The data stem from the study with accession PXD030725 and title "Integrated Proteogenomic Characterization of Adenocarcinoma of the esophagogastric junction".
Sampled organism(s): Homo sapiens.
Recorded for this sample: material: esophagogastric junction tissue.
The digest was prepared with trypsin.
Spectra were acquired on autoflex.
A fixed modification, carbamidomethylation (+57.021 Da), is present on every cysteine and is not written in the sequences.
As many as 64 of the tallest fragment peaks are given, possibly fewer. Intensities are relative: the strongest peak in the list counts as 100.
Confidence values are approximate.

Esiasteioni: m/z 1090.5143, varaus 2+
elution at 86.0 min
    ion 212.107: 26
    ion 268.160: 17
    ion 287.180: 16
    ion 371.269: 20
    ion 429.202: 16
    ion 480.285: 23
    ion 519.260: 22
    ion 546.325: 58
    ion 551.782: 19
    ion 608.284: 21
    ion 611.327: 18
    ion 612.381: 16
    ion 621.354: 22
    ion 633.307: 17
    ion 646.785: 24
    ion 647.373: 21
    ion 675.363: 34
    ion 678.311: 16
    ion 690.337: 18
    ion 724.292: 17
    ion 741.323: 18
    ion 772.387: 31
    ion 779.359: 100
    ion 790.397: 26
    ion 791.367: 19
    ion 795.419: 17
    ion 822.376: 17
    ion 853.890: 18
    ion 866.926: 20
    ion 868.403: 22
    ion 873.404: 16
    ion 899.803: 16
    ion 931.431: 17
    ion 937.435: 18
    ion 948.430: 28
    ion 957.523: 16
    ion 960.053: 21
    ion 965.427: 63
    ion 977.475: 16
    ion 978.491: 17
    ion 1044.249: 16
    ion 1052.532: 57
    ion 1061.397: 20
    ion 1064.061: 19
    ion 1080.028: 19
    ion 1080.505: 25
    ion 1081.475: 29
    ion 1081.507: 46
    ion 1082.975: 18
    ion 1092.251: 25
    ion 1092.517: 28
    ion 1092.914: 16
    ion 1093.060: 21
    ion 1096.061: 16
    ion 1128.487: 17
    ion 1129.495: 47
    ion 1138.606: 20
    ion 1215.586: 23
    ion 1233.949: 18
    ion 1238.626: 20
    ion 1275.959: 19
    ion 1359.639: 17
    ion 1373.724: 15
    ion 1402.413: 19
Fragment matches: y5 678.31; y6 +T 779.36; y7 +W 965.43; y8 +Y 1128.49; b5 546.33; b6 +E 675.36; b7 +D 790.40; b9 +YV 1052.53; b10 +Y 1215.59; b3-18 268.16; b7-18 772.39; a6 647.37; precursor-18^2 1081.51
Match: ALTLFEDYVYWTDWETK
Estimated probability: 0.55
Runners-up: nothing close